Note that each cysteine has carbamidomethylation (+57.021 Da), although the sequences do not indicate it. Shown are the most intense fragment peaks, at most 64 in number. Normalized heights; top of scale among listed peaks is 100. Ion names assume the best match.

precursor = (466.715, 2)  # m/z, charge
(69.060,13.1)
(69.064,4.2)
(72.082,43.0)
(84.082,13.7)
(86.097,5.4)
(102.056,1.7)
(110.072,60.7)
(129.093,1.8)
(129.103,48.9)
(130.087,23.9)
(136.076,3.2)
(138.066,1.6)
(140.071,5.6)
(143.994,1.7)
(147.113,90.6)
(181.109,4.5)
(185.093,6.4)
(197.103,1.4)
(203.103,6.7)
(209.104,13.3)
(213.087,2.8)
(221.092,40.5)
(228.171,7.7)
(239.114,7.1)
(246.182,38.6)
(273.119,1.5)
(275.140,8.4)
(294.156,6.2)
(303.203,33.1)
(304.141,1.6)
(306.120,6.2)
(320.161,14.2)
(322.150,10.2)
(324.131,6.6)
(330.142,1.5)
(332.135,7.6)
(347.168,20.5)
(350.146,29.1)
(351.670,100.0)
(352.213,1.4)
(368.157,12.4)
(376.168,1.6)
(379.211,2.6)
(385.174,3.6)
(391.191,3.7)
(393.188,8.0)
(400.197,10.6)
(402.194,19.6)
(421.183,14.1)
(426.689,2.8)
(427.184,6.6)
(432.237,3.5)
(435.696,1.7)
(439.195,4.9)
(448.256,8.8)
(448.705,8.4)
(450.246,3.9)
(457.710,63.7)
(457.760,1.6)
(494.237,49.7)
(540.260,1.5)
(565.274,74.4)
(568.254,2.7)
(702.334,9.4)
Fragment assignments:
mz,ion
347.168,y3
494.237,y4
565.274,y5
702.334,y6
351.670,y6++
402.194,y7++
368.157,b3
439.195,b4
400.197,b7++
273.119,y2-NH3
330.142,y3-NH3
393.188,y7-H2O++
213.087,b2-H2O
350.146,b3-H2O
421.183,b4-H2O
568.254,b5-H2O
391.191,b7-H2O++
102.056,a1
203.103,a2
457.710,parent-H2O++
181.109,HA-CO internal
209.104,HA internal
239.114,TH internal
432.237,AFGR internal
110.072,imm(H)
Leading candidate: ETHAFGRD, 99%
Modified residues: none
Elemental formula: C39H57N13O14
Calculated mass: 931.4148 Da
Explained intensity: 52%
Cleavages seen: 6 of 7

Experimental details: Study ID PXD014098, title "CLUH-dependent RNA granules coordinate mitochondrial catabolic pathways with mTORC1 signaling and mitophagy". Species sampled: Mus musculus. The study asks how the mRNA-binding protein CLUH organises mitochondrial metabolism in liver cells in response to nutrients. Label-free proteomics compared primary hepatocytes from liver-specific Cluh knockout mice and wild-type littermates, under basal glucose-rich medium and after 2 h of HBSS starvation. Experimental condition: material: primary hepatocytes; genotype: liver-specific Cluh knockout. Protein cleavage by trypsin. The spectra come from Q Exactive, and fragmentation was by HCD.